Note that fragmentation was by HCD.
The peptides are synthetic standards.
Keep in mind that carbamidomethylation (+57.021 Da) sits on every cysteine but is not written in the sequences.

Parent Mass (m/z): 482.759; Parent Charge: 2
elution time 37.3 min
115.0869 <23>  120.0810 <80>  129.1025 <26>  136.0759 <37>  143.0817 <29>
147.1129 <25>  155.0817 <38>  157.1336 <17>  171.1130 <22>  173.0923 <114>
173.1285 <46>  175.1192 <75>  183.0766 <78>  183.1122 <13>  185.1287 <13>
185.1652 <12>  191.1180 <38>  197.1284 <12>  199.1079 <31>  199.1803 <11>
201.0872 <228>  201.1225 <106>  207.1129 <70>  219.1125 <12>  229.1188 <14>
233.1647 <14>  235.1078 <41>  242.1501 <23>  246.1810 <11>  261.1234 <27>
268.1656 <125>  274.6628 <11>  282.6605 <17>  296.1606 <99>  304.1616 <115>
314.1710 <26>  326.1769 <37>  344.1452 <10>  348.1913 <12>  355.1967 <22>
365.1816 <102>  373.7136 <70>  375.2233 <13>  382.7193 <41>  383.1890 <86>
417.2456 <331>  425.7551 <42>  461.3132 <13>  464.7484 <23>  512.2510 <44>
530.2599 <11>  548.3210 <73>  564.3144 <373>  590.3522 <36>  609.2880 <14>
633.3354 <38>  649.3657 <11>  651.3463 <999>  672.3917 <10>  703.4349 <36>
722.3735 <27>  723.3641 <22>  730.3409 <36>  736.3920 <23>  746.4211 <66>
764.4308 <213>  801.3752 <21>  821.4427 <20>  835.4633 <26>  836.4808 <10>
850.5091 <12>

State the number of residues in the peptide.
8 residues long.

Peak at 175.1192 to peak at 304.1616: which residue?
Gap of 129.0424 observed, consistent with residue mass 129.0426 for glutamate (E).

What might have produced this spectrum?
EAISFLER
Match confidence: very high

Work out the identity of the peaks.
651.3463 y(5)+; 564.3144 y(4)+; 417.2456 y(3)+; 201.0872 b(2)+; 764.4308 y(6)+; 304.1616 y(2)+; 173.0923 a(2)+; 201.1225 int. IS; 296.1606 b(3)-H2O+; 383.1890 b(4)-H2O+; 120.0810 immonium F; 183.0766 b(2)-H2O+; 175.1192 y(1)+; 373.7136 y(6)-H2O++; 207.1129 int. SF-CO; 746.4211 y(6)-H2O+; 173.1285 int. IS-CO; 235.1078 int. SF; 382.7193 y(6)++; 633.3354 y(5)-H2O+; 326.1769 y(5)++; 835.4633 y(7)+; 314.1710 b(3)+; 157.1336 int. AI-CO; 282.6605 y(4)++; 183.1122 int. IS-H2O; 185.1287 int. AI; 348.1913 int. ISF; 530.2599 b(5)-H2O+

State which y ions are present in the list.
y1, y2, y3, y4, y5, y6 and y7.

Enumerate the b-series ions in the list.
b2 and b3.

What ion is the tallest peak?
The ion y(5)+ gives the peak at m/z 651.3463; it corresponds to the last 5 residues (SFLER), charge 1+.